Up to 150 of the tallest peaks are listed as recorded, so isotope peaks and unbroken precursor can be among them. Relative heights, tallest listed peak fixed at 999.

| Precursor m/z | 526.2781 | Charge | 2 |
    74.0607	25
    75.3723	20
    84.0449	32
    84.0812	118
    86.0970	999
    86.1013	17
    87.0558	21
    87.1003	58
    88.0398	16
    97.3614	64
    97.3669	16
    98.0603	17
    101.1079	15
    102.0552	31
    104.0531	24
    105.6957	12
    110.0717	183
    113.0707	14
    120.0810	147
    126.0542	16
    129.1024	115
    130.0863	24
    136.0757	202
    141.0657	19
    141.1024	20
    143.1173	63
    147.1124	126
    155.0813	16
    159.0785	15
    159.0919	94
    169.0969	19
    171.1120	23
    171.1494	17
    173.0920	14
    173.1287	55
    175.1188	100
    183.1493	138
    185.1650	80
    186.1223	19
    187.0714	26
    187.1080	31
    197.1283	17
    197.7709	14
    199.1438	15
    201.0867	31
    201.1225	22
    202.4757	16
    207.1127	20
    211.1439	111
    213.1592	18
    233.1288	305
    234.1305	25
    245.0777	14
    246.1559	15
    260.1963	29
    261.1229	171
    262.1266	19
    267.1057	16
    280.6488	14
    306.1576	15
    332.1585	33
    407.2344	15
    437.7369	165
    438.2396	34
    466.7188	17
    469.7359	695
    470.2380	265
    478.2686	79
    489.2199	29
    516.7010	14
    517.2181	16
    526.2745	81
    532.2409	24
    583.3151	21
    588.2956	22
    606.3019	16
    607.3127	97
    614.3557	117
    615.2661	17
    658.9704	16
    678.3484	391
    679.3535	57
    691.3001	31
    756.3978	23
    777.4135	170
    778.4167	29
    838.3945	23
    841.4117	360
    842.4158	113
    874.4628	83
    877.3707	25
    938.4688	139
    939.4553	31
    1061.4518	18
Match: IPYAEAM(+15.99)LK
Reliability: fairly confident
Close rivals: IPYAESMLK (doubtful)
PTMs: oxidation on M7; Calculated mass: 1050.5420 Da; Mass error: -0.3 ppm; Matched intensity: 75%; Bond coverage: 8 of 8; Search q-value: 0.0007; Source protein: Aspartate--tRNA(Asp/Asn) ligase (aspS, A1B431); Organism: Paracoccus denitrificans; Measured neutral mass: 1050.542 Da
What each peak is (first sequence): 84.0449: immonium E-18, 84.0812: immonium K-17, 86.0970: immonium L/I, 87.1003: immonium L/I isotope, 101.1079: immonium K, 102.0552: immonium E, 104.0531: immonium M, 129.1024: y1-18, 130.0863: y1-17, 136.0757: immonium Y, 147.1124: y1, 173.0920: AE-28 internal, 183.1493: a2, 201.0867: AE internal, 211.1439: b2, 233.1288: PY-28 internal, 234.1305: PY-28 internal isotope, 260.1963: y2, 261.1229: PY internal, 262.1266: PY internal isotope, 332.1585: PYA internal, 407.2344: y3, 437.7369: y8-64(2+), 438.2396: y8-64(2+) isotope, 469.7359: y8(2+), 470.2380: y8(2+) isotope, 478.2686: y4, 526.2745: precursor(2+), 532.2409: PYAEA internal, 607.3127: y5, 678.3484: y6, 679.3535: y6 isotope, 777.4135: y7-64, 778.4167: y7-64 isotope, 841.4117: y7, 842.4158: y7 isotope, 874.4628: y8-64, 938.4688: y8

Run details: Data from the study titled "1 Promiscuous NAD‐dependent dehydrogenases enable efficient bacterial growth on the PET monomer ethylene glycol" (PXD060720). Source organism: Paracoccus denitrificans SD1. Sample details: material: cells. The proteins were cleaved with trypsin. Which instrument and fragmentation? Orbitrap Exploris 480 and HCD.